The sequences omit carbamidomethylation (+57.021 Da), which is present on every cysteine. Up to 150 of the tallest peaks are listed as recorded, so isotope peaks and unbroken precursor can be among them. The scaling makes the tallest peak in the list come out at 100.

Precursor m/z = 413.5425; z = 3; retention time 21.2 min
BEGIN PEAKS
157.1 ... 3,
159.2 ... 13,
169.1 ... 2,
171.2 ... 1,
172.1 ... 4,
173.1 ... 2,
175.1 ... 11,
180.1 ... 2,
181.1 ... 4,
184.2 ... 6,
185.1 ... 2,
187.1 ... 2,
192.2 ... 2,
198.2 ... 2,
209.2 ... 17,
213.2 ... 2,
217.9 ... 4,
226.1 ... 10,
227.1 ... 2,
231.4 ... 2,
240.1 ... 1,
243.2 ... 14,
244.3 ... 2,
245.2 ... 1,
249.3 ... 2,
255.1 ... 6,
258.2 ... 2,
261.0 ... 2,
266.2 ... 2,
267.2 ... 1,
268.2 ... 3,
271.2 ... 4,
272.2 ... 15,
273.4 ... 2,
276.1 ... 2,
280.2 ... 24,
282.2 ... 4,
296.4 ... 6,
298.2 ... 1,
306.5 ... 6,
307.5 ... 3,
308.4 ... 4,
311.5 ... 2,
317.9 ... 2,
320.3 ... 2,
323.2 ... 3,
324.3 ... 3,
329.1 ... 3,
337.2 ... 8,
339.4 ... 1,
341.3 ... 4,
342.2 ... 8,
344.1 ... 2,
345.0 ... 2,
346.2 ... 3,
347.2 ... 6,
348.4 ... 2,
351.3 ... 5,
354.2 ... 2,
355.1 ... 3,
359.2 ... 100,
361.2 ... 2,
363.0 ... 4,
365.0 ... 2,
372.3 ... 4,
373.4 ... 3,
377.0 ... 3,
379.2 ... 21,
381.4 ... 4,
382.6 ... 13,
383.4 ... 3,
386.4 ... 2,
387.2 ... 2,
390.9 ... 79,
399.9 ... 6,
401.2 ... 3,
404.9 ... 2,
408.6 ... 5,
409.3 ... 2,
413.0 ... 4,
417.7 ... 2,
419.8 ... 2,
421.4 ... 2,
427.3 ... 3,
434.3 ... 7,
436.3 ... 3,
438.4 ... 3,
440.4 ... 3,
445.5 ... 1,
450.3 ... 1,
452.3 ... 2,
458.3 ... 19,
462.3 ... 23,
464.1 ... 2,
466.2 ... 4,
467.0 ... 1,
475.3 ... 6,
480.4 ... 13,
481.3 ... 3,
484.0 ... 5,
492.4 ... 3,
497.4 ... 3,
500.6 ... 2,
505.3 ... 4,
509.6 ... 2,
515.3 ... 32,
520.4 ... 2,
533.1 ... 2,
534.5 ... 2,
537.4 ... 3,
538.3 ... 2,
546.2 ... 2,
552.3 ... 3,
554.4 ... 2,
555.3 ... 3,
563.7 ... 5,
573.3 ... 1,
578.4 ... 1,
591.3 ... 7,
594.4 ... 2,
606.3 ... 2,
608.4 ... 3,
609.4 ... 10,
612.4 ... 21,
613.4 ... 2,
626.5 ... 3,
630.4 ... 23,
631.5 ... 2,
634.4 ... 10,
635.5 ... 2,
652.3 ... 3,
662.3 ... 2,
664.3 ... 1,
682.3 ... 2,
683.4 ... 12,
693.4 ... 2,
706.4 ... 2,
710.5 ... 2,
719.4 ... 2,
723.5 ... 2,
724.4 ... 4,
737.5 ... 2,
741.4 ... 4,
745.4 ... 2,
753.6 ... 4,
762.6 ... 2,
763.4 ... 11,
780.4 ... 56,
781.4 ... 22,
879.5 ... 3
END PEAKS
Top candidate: AHAVTEDGVSPR
ID confidence: almost certain, 99%
Other contenders: n/a
Monoisotopic mass: 1237.6051 Da
Mass error: +0.4 ppm
Explained intensity: 47%
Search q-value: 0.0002
Precursor neutral mass: 1237.606 Da
Order taken from the database: A1-H2
Annotated peaks: 175.1 is y1 +R, 272.2 is y2 +P, 359.2 is y3 +S, 458.3 is y4 +V, 515.3 is y5 +G, 630.4 is y6 +D, 209.2 is b2 +AH, 280.2 is b3 +A, 379.2 is b4 +V, 480.4 is b5 +T, 609.4 is b6 +E, 724.4 is b7 +D, 390.9 is b8(2+) +G, 342.2 is y3-NH3, 612.4 is y6-H2O, 462.3 is b5-H2O, 763.4 is b8-H2O, 481.3 is b5 M+1, 613.4 is y6-H2O M+1, 631.5 is y6 M+1

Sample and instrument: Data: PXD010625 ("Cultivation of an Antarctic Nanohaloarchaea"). Sample details: run type: fraction series; organism: Candidatus Nanohaloarchaeum antarcticus with Halorubrum lacusprofundi (enrichment co-culture); material: cells (whole cell protein extract); extract: SDS-PAGE gel slice, in-gel trypsin digest; fraction: gel slice 52-95 kDa. Proteins were proteolysed with trypsin. Instrument used: Orbitrap Fusion Lumos. Fragment tolerance: 0.5 m/z.